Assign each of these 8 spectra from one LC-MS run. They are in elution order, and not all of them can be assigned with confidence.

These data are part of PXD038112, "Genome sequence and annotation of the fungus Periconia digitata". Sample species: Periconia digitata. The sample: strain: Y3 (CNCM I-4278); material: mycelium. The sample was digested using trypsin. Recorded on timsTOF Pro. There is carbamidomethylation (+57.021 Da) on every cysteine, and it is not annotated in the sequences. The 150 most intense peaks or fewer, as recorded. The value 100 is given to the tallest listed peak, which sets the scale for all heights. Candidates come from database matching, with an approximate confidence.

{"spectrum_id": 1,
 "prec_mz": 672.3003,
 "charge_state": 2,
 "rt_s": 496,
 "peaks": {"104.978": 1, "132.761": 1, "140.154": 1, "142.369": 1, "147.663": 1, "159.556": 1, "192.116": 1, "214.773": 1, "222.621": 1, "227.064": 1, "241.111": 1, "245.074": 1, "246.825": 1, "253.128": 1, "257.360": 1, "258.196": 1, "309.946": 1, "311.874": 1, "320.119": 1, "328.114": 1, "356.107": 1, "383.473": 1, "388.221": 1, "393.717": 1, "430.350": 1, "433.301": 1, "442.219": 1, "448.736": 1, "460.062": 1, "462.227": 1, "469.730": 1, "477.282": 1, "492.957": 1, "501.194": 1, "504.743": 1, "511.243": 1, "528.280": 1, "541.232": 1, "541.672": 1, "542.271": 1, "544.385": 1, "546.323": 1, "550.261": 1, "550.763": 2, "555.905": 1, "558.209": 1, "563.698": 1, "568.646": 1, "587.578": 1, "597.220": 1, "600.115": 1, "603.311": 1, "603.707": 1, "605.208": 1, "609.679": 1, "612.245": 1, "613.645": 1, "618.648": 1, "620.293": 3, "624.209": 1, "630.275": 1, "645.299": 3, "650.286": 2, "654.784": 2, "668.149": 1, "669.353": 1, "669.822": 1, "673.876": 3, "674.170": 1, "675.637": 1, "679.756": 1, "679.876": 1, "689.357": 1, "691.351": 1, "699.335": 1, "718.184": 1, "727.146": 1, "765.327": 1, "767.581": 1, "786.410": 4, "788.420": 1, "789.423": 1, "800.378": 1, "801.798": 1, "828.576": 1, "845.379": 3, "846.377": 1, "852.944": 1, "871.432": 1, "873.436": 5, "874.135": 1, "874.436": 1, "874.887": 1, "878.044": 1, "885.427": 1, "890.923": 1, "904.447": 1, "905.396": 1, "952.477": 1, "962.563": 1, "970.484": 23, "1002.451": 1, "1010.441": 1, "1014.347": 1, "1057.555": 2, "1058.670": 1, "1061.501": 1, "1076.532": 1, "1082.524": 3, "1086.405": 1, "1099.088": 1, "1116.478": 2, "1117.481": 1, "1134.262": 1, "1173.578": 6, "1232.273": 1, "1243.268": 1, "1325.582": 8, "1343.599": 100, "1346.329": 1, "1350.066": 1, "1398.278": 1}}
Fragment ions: 689.36 y5, 786.41 y6, 873.44 y7, 970.48 y8, 245.07 b2, 558.21 b5, 952.48 y8-H2O, 1082.52 y9-NH3, 227.06 b2-H2O, 356.11 b3-H2O, 1343.60 parent, 874.44 y7+i
Peptide matches:
1. [Acetyl]-SDEPSPEEQKR - probable
Elemental formula: C54H86N16O24
Precursor neutral mass: 1342.586 Da
Order not shown by the fragments: S1-D2, E7-R11

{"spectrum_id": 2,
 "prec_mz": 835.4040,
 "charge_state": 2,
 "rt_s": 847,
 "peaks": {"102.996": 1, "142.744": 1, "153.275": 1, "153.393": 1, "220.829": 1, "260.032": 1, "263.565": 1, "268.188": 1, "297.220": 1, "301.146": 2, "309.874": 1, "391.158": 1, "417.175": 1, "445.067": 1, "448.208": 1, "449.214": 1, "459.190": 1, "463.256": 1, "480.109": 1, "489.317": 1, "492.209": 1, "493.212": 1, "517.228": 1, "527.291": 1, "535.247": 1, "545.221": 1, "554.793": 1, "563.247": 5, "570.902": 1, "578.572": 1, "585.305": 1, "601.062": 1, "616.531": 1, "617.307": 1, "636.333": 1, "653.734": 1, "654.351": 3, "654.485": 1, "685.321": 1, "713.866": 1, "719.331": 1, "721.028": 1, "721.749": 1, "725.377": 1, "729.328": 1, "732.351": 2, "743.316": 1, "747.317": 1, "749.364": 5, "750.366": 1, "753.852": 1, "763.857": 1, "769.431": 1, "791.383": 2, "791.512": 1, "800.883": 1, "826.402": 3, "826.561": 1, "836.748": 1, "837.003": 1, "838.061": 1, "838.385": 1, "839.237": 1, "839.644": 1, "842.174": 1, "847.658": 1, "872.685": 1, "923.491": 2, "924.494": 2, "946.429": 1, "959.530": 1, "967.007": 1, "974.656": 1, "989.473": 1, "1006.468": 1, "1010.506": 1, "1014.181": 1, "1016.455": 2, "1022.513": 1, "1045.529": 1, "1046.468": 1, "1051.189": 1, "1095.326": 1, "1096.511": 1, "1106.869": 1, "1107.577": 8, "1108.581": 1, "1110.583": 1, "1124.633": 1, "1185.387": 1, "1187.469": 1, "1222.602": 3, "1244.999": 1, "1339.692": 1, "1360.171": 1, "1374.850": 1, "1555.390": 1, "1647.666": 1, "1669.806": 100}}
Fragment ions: 654.35 y6, 725.38 y7, 923.49 y9, 1010.51 y10, 1107.58 y11, 1222.60 y12, 749.36 y15^2, 301.15 b4, 448.21 b5, 563.25 b6, 747.32 b8, 1016.46 b11, 636.33 y6-H2O, 791.38 y16-NH3^2, 729.33 b8-H2O, 535.25 a6, 719.33 a8, 826.40 parent-H2O^2, 1669.81 parent, 391.16 int AGFD, 417.18 int GFDP, 924.49 y9+i, 1108.58 y11+i
Peptide matches:
1. ATAGFDPSPTAPTTAHK - probable
Elemental formula: C73H112N20O25
Precursor neutral mass: 1668.793 Da
Order not shown by the fragments: A1-T2, A3-G4, P9-T10, P12-K17

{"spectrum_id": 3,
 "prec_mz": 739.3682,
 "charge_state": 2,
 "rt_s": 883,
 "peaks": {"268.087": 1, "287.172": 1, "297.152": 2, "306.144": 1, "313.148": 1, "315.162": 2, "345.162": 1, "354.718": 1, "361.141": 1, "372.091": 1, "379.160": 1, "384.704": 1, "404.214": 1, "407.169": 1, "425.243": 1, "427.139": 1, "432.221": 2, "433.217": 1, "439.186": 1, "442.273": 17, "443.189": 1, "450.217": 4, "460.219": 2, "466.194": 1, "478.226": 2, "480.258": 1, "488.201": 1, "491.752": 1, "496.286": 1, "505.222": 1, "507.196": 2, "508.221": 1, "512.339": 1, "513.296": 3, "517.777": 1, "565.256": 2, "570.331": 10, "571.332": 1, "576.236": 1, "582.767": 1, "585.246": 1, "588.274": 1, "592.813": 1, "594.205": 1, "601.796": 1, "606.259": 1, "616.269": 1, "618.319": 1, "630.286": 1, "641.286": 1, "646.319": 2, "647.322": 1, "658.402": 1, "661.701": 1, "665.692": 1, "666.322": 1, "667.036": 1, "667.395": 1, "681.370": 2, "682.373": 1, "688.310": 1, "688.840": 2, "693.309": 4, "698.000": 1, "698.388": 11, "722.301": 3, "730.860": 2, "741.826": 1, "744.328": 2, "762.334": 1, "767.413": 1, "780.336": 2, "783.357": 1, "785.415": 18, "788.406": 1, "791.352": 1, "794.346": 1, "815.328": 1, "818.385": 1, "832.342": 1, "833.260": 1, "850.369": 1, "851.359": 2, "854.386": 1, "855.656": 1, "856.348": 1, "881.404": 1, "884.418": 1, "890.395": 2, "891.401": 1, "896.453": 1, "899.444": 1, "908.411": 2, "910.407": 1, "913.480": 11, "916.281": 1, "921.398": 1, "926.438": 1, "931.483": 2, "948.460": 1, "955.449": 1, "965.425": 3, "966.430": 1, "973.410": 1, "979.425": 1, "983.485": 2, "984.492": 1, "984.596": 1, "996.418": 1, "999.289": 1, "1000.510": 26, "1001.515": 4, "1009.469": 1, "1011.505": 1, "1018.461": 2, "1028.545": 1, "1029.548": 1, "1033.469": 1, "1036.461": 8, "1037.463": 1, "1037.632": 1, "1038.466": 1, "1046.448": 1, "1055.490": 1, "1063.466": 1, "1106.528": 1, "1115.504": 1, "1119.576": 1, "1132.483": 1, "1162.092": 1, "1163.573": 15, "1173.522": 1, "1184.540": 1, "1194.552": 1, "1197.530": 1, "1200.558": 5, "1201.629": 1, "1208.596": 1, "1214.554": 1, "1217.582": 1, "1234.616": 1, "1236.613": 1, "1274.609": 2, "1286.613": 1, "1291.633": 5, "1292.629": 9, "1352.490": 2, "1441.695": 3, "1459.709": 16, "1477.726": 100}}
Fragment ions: 442.27 y4, 570.33 y6, 698.39 y7, 785.42 y8, 913.48 y9, 1000.51 y10, 1163.57 y11, 1234.62 y12, 1291.63 y13, 646.32 y13^2, 315.16 b4, 478.23 b5, 565.26 b6, 693.31 b7, 908.41 b9, 965.43 b10, 1036.46 b11, 425.24 y4-NH3, 496.29 y5-NH3, 681.37 y7-NH3, 767.41 y8-H2O, 384.70 y8-NH3^2, 896.45 y9-NH3, 983.49 y10-NH3, 491.75 y10-H2O^2, 1217.58 y12-NH3, 1274.61 y13-NH3, 297.15 b4-H2O, 460.22 b5-H2O, 762.33 b8-H2O, 890.40 b9-H2O, 1018.46 b11-H2O, 1115.50 b12-H2O, 730.86 parent-NH3^2, 1477.73 parent, 379.16 int YSQ, 571.33 y6+i, 682.37 y7-NH3+i, 891.40 b9-H2O+i, 966.43 b10+i, 984.49 y10-NH3+i, 1001.52 y10+i, 1037.46 b11+i, 1038.47 b11+2i
Peptide matches:
1. SVGAYSQSQGAPGIR - confident
Elemental formula: C62H100N20O22
Precursor neutral mass: 1476.722 Da
Order not shown by the fragments: S1-V2, P12-R15

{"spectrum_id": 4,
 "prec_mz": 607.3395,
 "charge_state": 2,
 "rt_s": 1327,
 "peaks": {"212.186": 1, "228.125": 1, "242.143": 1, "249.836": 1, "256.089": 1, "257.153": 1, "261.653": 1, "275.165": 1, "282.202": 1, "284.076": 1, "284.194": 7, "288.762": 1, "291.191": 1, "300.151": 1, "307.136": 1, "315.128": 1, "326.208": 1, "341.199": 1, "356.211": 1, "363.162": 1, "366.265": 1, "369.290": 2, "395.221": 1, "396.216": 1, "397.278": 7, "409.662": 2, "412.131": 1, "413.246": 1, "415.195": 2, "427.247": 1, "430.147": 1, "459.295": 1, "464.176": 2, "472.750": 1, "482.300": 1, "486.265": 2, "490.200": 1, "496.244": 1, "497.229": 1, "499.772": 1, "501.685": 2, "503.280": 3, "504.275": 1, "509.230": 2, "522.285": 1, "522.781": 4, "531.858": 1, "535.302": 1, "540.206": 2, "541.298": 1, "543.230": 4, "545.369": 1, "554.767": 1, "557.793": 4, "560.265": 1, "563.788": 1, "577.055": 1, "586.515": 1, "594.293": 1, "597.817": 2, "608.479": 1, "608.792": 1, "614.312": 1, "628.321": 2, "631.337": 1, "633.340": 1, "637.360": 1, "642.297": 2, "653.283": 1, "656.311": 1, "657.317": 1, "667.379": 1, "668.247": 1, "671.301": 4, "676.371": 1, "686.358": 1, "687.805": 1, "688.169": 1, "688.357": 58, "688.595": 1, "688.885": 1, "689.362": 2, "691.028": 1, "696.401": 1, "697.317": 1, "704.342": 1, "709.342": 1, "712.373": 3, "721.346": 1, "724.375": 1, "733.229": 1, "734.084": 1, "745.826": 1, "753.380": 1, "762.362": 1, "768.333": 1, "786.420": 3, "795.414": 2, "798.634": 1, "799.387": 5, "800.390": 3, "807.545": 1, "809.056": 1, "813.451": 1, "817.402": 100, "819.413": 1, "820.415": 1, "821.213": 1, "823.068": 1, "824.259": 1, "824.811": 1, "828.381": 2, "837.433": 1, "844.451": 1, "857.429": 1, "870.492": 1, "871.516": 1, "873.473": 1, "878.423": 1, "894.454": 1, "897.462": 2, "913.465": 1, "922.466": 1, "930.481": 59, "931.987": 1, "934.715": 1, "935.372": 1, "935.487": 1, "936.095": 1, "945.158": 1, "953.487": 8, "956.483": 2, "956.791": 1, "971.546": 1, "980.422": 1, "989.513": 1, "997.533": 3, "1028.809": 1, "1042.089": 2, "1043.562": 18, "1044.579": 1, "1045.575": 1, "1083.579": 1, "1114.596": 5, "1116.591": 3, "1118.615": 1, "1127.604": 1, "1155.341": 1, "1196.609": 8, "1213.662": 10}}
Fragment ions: 275.17 y2, 503.28 y4, 631.34 y5, 688.36 y6, 817.40 y7, 930.48 y8, 1043.56 y9, 522.29 y9^2, 1114.60 y10, 284.19 b3, 397.28 b4, 614.31 y5-NH3, 799.39 y7-H2O, 913.47 y8-NH3, 1213.66 parent, 300.15 int IEG, 315.13 int EGQ, 689.36 y6+i, 800.39 y7-H2O+i
Peptide matches:
1. VALIEGQDLQK - confident
Elemental formula: C53H92N14O18
Precursor neutral mass: 1212.664 Da
Order not shown by the fragments: D8-L9, Q10-K11

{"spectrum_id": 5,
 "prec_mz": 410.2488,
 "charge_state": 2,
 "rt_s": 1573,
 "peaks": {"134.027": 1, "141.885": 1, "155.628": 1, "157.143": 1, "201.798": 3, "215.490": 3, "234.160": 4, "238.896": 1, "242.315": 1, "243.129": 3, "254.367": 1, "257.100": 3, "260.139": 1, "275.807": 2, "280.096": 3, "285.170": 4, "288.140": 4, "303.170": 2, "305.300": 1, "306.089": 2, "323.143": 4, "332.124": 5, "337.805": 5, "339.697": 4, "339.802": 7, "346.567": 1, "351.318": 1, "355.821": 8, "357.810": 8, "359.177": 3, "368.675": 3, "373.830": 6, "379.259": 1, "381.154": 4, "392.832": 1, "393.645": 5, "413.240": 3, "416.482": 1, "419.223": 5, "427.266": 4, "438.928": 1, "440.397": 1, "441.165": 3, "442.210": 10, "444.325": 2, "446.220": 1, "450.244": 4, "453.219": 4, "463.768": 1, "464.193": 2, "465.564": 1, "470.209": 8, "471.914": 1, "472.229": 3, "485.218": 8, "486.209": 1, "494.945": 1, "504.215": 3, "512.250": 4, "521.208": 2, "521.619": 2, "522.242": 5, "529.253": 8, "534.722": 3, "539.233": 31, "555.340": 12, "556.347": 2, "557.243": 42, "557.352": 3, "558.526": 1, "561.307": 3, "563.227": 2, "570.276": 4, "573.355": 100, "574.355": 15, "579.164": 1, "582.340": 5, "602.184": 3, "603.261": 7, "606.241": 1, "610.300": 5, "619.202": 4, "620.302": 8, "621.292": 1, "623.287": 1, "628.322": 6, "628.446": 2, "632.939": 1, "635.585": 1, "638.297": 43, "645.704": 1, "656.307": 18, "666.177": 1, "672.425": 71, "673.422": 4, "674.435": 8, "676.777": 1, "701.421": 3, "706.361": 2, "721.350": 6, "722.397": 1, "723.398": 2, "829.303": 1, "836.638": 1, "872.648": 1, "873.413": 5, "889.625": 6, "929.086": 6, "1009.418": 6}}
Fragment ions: 444.33 y4, 573.36 y5, 672.43 y6, 555.34 y5-H2O, 413.24 int VELA, 556.35 y5-H2O+i, 574.36 y5+i, 673.42 y6+i
Peptide matches:
1. FVELAIK - likely
Precursor neutral mass: 818.483 Da

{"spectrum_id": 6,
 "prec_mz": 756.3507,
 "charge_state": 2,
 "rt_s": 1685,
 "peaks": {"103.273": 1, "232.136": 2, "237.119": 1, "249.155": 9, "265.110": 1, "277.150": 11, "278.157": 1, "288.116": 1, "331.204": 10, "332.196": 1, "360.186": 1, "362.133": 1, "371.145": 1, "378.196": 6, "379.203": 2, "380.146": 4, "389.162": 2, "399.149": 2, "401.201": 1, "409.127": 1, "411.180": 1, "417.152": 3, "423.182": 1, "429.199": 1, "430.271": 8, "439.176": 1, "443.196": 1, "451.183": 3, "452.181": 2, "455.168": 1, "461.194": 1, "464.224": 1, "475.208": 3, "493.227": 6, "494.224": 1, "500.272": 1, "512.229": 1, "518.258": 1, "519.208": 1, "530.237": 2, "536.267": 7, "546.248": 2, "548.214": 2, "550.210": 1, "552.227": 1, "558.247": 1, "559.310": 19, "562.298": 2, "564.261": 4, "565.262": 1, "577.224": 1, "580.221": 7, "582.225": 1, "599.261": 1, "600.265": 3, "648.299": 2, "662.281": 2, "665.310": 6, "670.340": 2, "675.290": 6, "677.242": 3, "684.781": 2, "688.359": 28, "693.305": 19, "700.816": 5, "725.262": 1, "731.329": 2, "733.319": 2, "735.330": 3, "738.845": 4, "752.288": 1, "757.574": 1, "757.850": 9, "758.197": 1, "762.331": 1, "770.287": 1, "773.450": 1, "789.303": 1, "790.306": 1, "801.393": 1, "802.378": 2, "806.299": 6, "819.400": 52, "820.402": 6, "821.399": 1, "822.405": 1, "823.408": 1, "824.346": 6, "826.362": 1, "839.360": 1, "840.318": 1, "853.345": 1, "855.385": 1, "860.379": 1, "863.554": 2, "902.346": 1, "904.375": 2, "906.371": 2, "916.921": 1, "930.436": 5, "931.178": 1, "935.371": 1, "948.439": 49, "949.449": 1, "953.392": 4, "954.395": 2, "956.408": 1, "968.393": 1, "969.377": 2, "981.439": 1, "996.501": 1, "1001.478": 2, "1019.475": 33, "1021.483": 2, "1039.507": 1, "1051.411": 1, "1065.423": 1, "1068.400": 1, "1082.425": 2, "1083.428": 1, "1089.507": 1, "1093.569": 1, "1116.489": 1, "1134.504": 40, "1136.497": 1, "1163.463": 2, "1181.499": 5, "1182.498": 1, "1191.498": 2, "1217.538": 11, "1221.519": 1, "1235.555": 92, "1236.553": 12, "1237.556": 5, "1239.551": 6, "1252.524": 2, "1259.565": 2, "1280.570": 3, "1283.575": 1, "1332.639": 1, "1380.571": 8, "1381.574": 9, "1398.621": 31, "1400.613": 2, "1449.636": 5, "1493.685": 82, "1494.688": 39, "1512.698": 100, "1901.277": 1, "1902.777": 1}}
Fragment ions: 232.14 y2, 331.20 y3, 430.27 y4, 559.31 y5, 688.36 y6, 819.40 y7, 948.44 y8, 1019.48 y9, 1134.50 y10, 1235.56 y11, 1398.62 y12, 277.15 b2, 378.20 b3, 493.23 b4, 564.26 b5, 693.31 b6, 824.35 b7, 953.39 b8, 1082.43 b9, 1181.50 b10, 1280.57 b11, 670.34 y6-H2O, 801.39 y7-H2O, 802.38 y7-NH3, 401.20 y7-H2O^2, 930.44 y8-H2O, 1001.48 y9-H2O, 1116.49 y10-H2O, 1217.54 y11-H2O, 1381.57 y12-NH3, 360.19 b3-H2O, 475.21 b4-H2O, 546.25 b5-H2O, 675.29 b6-H2O, 935.37 b8-H2O, 1163.46 b10-H2O, 249.16 a2, 536.27 a5, 665.31 a6, 288.12 int TDA, 362.13 int YTD-H2O, 380.15 int YTD, 451.18 int YTDA, 379.20 b3+i, 565.26 b5+i, 820.40 y7+i, 821.40 y7+2i, 949.45 y8+i, 954.40 b8+i, 1083.43 b9+i, 1182.50 b10+i, 1236.55 y11+i, 1237.56 y11+2i
Peptide matches:
1. IYTDAEMEEVVGR - confident
Elemental formula: C64H102N16O24S
Precursor neutral mass: 1510.687 Da
Order not shown by the fragments: G12-R13

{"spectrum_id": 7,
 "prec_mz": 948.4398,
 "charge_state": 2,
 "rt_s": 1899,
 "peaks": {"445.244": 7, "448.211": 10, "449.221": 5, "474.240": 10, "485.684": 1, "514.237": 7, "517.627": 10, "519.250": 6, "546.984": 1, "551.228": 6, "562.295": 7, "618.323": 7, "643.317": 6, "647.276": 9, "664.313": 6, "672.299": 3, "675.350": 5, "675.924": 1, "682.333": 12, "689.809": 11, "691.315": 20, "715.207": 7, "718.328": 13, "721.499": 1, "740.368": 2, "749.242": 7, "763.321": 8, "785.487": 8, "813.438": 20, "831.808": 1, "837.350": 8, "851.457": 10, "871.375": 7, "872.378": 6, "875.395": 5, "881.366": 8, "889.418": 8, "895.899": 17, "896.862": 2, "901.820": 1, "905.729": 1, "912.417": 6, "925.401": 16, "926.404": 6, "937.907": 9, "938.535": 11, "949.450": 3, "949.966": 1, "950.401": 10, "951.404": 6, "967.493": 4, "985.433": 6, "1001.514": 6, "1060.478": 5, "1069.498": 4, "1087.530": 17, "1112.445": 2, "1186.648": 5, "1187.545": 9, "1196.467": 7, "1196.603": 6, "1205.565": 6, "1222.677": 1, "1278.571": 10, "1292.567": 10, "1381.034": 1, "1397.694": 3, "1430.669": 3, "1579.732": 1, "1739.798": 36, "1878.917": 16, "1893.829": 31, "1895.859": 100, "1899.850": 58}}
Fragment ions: 691.32 y7, 1278.57 y12, 1739.80 y17, 448.21 b5, 519.25 b6, 618.32 b7, 675.35 b8, 1205.57 b12, 837.35 y8-NH3, 1187.55 b12-H2O, 1430.67 b15-H2O
Peptide matches:
1. GVYAGAVGYFGYGSVDGEK - probable
Elemental formula: C87H122N20O28
Precursor neutral mass: 1894.865 Da
Order not shown by the fragments: G1-V2, Y3-G5, Y9-Y12, G13-K19

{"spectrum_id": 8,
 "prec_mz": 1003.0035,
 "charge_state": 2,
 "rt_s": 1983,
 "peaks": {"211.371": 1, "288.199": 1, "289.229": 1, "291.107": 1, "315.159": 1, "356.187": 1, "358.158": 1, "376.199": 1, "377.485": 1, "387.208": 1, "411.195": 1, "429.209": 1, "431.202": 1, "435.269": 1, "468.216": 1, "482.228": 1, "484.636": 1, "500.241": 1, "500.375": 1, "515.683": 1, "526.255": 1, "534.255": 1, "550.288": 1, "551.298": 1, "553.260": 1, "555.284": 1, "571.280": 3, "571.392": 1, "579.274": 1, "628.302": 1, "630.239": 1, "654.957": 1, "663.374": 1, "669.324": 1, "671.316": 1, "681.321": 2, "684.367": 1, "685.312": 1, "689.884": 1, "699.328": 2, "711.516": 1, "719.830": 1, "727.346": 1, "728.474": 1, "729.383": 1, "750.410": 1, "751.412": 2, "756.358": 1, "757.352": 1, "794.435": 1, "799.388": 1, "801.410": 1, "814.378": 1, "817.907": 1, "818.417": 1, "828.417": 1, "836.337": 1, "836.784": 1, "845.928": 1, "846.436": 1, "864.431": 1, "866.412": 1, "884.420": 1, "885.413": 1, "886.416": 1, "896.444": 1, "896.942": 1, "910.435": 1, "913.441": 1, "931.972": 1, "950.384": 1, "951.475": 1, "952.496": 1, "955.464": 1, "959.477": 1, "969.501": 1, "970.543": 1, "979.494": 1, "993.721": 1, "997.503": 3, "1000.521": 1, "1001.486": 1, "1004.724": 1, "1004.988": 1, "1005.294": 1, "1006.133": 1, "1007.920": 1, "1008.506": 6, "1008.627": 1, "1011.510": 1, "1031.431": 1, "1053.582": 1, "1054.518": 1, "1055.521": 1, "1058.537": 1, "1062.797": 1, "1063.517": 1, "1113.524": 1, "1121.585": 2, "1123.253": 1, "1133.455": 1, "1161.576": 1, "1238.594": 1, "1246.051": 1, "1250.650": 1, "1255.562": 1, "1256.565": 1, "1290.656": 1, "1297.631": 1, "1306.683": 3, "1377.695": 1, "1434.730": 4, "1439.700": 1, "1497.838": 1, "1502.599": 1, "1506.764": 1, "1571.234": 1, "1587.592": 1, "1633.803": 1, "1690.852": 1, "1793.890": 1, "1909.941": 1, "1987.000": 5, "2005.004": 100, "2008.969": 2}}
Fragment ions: 288.20 y2, 435.27 y3, 550.29 y4, 663.37 y5, 750.41 y6, 951.48 y8, 1008.51 y9, 1121.59 y10, 1306.68 y13, 1377.70 y14, 1434.73 y15, 1633.80 y18, 1690.85 y19, 845.93 y19^2, 896.44 y20^2, 931.97 y21^2, 315.16 b4, 429.21 b6, 500.24 b7, 571.28 b8, 628.30 b9, 699.33 b10, 756.36 b11, 884.42 b13, 997.50 b14, 1054.52 b15, 846.44 y7-H2O, 411.20 b6-H2O, 482.23 b7-H2O, 553.26 b8-H2O, 681.32 b10-H2O, 866.41 b13-H2O, 979.49 b14-H2O, 969.50 a14, 2005.00 parent, 896.94 y20^2+i, 1055.52 b15+i
Peptide matches:
1. AAATGGAAGAGGALGSNSLDFLR - probable
Elemental formula: C84H137N27O30
Precursor neutral mass: 2003.992 Da
Order not shown by the fragments: G12-A13, S16-N17, L22-R23